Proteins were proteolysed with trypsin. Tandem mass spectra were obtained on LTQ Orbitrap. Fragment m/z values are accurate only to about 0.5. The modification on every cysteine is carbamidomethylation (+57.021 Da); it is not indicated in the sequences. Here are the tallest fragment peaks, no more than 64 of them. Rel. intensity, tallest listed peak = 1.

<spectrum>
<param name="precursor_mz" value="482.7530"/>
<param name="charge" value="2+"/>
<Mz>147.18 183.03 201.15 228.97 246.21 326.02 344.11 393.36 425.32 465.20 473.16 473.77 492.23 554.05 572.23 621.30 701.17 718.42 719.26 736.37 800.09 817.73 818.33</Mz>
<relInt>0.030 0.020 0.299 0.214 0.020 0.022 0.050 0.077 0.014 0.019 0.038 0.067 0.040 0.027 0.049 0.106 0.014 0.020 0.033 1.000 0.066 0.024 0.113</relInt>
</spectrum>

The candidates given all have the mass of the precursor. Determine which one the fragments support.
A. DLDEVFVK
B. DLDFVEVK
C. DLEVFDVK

It's A: DLDEVFVK.

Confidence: near certain
Explained peaks:
147.18 y1
246.21 y2
393.36 y3
492.23 y4
621.30 y5
736.37 y6
228.97 b2
344.11 b3
473.16 b4
572.23 b5
719.26 b6
818.33 b7
718.42 y6-H2O
326.02 b3-H2O
201.15 a2
473.77 precursor-H2O^2